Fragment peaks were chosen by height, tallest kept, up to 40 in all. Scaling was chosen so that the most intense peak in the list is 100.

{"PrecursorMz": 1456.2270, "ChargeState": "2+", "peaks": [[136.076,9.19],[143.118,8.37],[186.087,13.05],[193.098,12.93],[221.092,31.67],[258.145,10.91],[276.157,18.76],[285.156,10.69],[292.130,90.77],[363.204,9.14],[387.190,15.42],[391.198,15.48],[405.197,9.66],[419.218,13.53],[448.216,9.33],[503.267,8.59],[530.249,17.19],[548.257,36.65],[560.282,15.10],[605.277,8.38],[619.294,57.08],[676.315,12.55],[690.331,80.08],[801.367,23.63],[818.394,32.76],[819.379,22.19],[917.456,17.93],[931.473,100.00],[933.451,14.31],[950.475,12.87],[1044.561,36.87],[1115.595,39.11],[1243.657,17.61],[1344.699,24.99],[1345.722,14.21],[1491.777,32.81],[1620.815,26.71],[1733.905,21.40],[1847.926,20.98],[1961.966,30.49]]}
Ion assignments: 276.157 = y2 +EK; 405.197 = y3 +E; 548.257 = y4 +E[Methyl]; 619.294 = y5 +A; 690.331 = y6 +A; 818.394 = y7 +Q; 931.473 = y8 +L; 1044.561 = y9 +I; 1115.595 = y10 +A; 1243.657 = y11 +Q; 1344.699 = y12 +T; 1491.777 = y13 +F; 1620.815 = y14 +E; 1733.905 = y15 +L; 1847.926 = y16 +N; 1961.966 = y17 +N; 221.092 = b2 +GY; 292.130 = b3 +A; 391.198 = b4 +V; 448.216 = b5 +G; 950.475 = b9; 258.145 = y2-H2O; 387.190 = y3-H2O; 530.249 = y4-H2O; 801.367 = y7-NH3; 819.379 = b8-H2O; 933.451 = b9-NH3; 193.098 = a2; 363.204 = a4; 186.087 = int GQ; 285.156 = int VGQ; 136.076 = imm Y
First choice: GYAVGQFNLNNLEFTQAILQAAE[Methyl]EEK - fair, 80%; GYAVGQFNLNNLEFTQAILQAAEE[Methyl]EK - speculative, 10%
The fragments leave the site open.
Protein: Probable fructose-bisphosphate aldolase (fbaA, P13243); Location: 17-42; Protein's organism: Bacillus subtilis

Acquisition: The analysed material came from Bacillus subtilis subsp. subtilis str. 168. The sample: strain: 168. Enzymatic digestion was performed using trypsin. Spectra from Q Exactive.